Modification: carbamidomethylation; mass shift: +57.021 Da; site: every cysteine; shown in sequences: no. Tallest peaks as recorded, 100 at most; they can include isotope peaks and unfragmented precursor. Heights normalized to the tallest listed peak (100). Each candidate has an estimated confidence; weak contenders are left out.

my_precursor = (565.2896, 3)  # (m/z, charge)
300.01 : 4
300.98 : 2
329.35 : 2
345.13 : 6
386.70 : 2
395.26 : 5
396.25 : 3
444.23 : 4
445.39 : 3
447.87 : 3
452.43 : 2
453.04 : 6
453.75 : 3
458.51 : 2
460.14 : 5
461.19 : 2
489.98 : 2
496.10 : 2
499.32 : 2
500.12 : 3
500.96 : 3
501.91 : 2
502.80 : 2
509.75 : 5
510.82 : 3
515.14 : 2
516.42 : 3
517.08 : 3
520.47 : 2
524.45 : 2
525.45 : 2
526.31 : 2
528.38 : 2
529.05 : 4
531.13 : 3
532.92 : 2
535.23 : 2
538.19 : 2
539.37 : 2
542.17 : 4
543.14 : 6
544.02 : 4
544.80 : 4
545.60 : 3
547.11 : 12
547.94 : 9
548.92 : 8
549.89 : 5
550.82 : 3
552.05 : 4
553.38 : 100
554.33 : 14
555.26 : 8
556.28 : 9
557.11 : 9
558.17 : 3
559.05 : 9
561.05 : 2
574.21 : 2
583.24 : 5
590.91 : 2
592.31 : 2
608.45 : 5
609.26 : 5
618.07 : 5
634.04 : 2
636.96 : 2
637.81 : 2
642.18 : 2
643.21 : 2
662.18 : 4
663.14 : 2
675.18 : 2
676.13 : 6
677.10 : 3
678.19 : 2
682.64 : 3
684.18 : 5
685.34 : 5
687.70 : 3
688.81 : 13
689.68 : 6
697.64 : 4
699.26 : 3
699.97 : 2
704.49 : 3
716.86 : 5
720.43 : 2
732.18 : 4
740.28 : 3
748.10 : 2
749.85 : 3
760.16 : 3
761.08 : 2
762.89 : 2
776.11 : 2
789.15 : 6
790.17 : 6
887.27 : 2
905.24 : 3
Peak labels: y3 (345.13), y4 (460.14), y6 (662.18), y7 (790.17), y8 (905.24), b2 (300.01), b4 (529.05), b5 (676.13), y12-H2O^2 (688.81), b5 isotope (677.10)
Rank 1: IWTQFLDQTTDGLR
Probability: 99%
Alternative assignments: n/a
PTMs: none | Calculated mass: 1692.8471 Da | Mass error: -0.1 ppm | Bonds covered: 8 of 13 | Observed mass: 1692.847 Da | Stretches of unproven order: I1-W2, T3-Q4, G12-R14

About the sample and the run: Digestion enzyme: trypsin. Fragmentation = CID. Fragment m/z values are accurate only to about 0.5.